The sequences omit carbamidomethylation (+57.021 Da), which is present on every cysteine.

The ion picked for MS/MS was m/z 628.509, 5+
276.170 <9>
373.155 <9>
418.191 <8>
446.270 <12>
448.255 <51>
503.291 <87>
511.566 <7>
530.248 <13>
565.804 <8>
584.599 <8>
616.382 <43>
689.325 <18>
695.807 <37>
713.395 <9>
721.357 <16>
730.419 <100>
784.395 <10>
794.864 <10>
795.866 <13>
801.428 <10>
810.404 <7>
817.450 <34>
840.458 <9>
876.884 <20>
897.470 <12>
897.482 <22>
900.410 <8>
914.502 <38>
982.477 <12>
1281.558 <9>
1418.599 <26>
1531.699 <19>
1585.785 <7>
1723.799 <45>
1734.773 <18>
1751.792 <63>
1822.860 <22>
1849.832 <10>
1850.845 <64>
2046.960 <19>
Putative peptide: KHNHGFMWNEHLGYVLTCPSNLGTGLR (prob. 0.99)
Mods: only the fixed ones; Formula: C139H208N42O38S2; Calculated mass: 3137.5076 Da; Matched intensity: 74%; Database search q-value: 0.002
Assigned peaks: 418.19 is b7-17^2, 446.27 is y4, 503.29 is y5, 530.25 is b13^3, 584.60 is b14^3, 616.38 is y6, 713.40 is y7-17, 721.36 is b6, 730.42 is y7, 794.86 is b13^2, 817.45 is y8, 897.48 is y9-17, 914.50 is y9, 982.48 is b16^2, 1281.56 is b10, 1418.60 is b11, 1531.70 is b12, 1723.80 is a14, 1734.77 is b14-17, 1751.79 is b14, 1822.86 is a15, 1850.85 is b15, 2046.96 is b17-18

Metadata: Cleaved with trypsin. Acquisition was done on timsTOF Pro.